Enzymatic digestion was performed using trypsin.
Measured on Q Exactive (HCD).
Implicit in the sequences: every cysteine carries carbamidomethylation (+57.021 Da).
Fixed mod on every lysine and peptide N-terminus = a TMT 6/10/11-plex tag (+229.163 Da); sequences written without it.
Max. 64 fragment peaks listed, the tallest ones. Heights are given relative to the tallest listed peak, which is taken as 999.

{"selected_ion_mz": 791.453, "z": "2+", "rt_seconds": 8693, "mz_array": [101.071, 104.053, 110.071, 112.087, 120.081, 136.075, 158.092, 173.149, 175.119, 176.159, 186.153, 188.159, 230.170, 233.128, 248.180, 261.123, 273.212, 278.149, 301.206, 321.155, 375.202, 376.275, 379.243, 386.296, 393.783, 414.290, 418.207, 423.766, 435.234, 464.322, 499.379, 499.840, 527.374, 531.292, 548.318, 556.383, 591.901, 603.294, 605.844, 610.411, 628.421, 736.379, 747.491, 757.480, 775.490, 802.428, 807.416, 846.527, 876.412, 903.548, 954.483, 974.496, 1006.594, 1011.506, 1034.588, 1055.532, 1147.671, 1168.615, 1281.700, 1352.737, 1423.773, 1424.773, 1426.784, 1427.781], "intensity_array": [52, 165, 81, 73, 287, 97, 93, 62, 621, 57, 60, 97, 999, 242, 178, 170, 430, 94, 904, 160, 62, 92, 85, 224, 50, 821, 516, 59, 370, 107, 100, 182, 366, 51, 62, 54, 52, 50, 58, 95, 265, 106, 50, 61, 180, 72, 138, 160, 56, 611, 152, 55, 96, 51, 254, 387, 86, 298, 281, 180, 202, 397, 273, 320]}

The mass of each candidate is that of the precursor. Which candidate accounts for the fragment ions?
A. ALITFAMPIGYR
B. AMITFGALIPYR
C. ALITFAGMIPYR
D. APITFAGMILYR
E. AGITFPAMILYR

(C)
Match counts for b and y ions: 13 for A, 7 for B, 18 for C, 3 for D and 3 for E.

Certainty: 99%
Labelled peaks:
| m/z | ion |
|---|---|
| 104.053 | M immonium |
| 112.087 | R-NH3 immonium |
| 120.081 | F immonium |
| 136.075 | Y immonium |
| 158.092 | y1-NH3 |
| 175.119 | y1 |
| 230.170 | tag ion |
| 233.128 | PY-CO internal |
| 261.123 | PY internal |
| 273.212 | a1 |
| 301.206 | b1 |
| 321.155 | y2-NH3 |
| 386.296 | a2 |
| 414.290 | b2 |
| 418.207 | y3-NH3 |
| 435.234 | y3 |
| 499.379 | a3 |
| 527.374 | b3 |
| 531.292 | y4-NH3 |
| 548.318 | y4 |
| 610.411 | b4-H2O |
| 628.421 | b4 |
| 736.379 | y6 |
| 747.491 | a5 |
| 757.480 | b5-H2O |
| 775.490 | b5 |
| 807.416 | y7 |
| 846.527 | b6 |
| 903.548 | b7 |
| 954.483 | y8 |
| 1006.594 | a8 |
| 1034.588 | b8 |
| 1055.532 | y9 |
| 1147.671 | b9 |
| 1168.615 | y10 |
| 1281.700 | y11 |